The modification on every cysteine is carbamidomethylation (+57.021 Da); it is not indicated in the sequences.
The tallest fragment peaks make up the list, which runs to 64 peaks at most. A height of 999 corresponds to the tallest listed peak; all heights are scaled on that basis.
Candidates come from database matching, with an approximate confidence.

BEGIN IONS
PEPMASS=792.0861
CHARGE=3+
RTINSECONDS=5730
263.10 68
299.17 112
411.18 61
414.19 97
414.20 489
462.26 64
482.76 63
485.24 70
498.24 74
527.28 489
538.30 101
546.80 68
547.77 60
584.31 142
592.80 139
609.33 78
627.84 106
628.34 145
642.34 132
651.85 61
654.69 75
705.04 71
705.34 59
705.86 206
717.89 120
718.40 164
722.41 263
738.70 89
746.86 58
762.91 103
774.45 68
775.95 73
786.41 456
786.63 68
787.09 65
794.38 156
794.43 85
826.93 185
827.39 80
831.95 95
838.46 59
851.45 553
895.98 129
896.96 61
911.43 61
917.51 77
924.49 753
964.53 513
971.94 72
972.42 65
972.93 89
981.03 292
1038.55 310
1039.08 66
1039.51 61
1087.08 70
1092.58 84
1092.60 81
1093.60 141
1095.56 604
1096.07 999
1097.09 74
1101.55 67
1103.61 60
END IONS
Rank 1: unassigned
Precursor neutral mass: 2373.236 Da

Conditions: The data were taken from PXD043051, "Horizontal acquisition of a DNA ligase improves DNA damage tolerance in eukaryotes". Biological source: Adineta vaga. Proteolysis was carried out with trypsin. The mass spectrometer used for acquisition was timsTOF Pro.